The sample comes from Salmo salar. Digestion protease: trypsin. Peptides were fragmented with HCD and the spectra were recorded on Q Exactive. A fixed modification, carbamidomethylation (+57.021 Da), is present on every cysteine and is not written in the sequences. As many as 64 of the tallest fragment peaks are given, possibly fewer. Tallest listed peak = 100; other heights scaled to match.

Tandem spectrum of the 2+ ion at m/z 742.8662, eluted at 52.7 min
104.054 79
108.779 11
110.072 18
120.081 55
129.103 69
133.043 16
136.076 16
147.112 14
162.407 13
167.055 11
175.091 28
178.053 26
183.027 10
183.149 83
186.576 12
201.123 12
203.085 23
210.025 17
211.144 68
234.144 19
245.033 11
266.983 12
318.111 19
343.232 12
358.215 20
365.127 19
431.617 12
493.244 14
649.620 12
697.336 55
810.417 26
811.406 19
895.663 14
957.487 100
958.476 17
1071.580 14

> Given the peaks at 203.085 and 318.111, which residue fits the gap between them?
That is a gap of 115.026, so it matches aspartate (D) (residue mass 115.027).

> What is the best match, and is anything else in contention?
MADPIFIGFCVSK
Reliability: firm

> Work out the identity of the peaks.
imm(M) 104.054
imm(F) 120.081
y1-H2O 129.103
imm(C(cam)) 133.043
y1 147.112
a2 175.091
int(PI-CO) 183.149
b2 203.085
int(PI) 211.144
y2 234.144
b3 318.111
int(PIF) 358.215
int(GFC) 365.127
y4 493.244
y6 697.336
y7 810.417
y8 957.487

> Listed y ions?
y1, y2, y4, y6, y7 and y8.